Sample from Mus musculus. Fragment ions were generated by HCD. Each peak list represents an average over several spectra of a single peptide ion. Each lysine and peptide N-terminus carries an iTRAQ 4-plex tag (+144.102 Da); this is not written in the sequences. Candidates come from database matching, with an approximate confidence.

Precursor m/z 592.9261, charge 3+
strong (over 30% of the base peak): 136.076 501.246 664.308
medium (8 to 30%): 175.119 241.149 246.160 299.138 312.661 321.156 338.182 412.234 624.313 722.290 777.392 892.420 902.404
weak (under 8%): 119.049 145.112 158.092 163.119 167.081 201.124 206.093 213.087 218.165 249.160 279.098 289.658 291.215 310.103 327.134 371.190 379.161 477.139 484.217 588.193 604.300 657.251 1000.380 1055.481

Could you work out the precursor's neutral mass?
1775.756 Da = 3 × (m/z − 1.00728).

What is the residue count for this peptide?
12 residues in total.

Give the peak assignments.
175.119: y(1)+ +R, 338.182: y(2)+ +Y, 501.246: y(3)+ +Y, 664.308: y(4)+ +Y, 777.392: y(5)+ +L, 892.420: y(6)+ +D, 1055.481: y(7)+ +Y, 246.160: b(1)+ +T, 722.290: b(5)+, 1000.380: b(7)+ +YD, 158.092: y(1)-NH3+, 321.156: y(2)-NH3+, 484.217: y(3)-NH3+, 412.234: b(3)-H3PO4+, 624.313: b(5)-H3PO4+, 902.404: b(7)-H3PO4+, 218.165: a(1)+, 213.087: internal PD, 279.098: internal DY, 299.138: internal YY-CO, 327.134: internal YY, 477.139: internal PS[Phospho]PD, 136.076: imm Y, 145.112: whole tag

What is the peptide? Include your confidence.
TPS[Phospho]PDYDLYYYR [95%]

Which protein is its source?
Titin (Ttn, A2ASS6), residues 33859 to 33870.

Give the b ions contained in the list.
b1, b5 and b7.

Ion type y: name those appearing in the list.
y1, y2, y3, y4, y5, y6 and y7.

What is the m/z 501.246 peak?
m/z 501.246 = y(3)+; the last 3 residues (YYR), charge 1+.